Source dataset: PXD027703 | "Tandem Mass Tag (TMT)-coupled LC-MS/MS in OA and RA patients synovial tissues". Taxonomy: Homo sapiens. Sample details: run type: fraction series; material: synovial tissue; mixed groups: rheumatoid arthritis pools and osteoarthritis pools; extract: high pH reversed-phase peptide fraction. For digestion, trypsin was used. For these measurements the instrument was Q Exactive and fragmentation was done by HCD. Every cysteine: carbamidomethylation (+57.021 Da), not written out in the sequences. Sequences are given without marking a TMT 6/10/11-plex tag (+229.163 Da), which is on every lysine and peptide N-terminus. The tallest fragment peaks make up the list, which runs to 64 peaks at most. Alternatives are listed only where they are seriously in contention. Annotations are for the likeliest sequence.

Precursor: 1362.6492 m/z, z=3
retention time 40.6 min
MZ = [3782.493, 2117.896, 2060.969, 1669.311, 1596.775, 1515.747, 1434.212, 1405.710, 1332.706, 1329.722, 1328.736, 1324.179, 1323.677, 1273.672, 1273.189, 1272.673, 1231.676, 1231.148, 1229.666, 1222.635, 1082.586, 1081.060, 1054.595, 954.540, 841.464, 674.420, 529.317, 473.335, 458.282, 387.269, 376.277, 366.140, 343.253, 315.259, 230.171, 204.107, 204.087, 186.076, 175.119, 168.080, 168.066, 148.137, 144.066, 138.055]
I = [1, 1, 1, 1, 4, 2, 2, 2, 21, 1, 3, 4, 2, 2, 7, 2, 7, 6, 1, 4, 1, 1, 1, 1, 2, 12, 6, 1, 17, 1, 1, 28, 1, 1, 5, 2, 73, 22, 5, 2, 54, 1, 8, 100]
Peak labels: HexNAc fragment oxonium = 138.055 | HexNAc fragment oxonium = 144.066 | HexNAc-2H2O oxonium = 168.066 | y1 = 175.119 | HexNAc-H2O oxonium = 186.076 | HexNAc oxonium = 204.087 | intact tag = 230.171 | a1 = 315.259 | b1 = 343.253 | HexHexNAc oxonium = 366.140 | y3 = 387.269 | b2 = 458.282 | b3 = 529.317 | y6 = 674.420 | b6 = 841.464 | b7 = 954.540 | b8 = 1082.586 | b9 = 1229.666 | Y0^2 = 1231.148 | b10 = 1328.736 | Y1^2 = 1332.706 | Y2^2 = 1434.212
Shortlist:
1. LDAPTNLQFVNETDSTVLVR with an N-glycan of about 1623 Da, composition not settled, taking the precursor as the M+2 isotope peak	90%
Measured neutral mass: 4084.926 Da